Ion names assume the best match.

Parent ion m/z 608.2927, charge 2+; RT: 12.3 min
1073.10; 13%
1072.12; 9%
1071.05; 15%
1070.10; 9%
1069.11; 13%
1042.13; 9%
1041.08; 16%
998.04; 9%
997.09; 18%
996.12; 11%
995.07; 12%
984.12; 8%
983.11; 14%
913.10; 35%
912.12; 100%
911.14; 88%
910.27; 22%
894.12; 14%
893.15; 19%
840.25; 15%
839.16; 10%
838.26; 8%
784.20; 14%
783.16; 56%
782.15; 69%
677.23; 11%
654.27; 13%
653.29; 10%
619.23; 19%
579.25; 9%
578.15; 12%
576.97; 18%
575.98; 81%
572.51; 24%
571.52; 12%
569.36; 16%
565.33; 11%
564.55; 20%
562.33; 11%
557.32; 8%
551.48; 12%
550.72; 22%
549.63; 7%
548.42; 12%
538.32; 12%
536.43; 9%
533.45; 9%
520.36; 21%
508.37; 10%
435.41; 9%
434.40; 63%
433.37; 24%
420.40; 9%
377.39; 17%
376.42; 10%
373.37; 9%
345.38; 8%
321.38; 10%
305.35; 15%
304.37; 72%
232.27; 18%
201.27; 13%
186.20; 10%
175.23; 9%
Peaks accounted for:
* 175.23 = y1
* 304.37 = y2
* 434.40 = b1
* 435.41 = b1 13C
* 562.33 = y4
* 569.36 = a2
* 619.23 = y5
* 654.27 = b3
* 782.15 = y6
* 912.12 = b5
* 913.10 = b5 13C
Possible peptides:
#1 (+304.21)-EYGEEER, probability 0.99
PTMs: an iTRAQ 8-plex tag on the N-terminus
Precursor mass error: -1.1 ppm
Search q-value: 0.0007
Neutral mass: 1214.571 Da
Order not shown by the fragments: none

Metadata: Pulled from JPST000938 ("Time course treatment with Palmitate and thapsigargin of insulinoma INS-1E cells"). Organism of origin: Rattus rattus. Conditions of this sample: material: INS-1E insulinoma cells; strain: INS-1E. Digestion was done with trypsin. Spectra were recorded on LTQ Orbitrap Velos using CID fragmentation. Expect fragment mass errors of up to 0.5 m/z.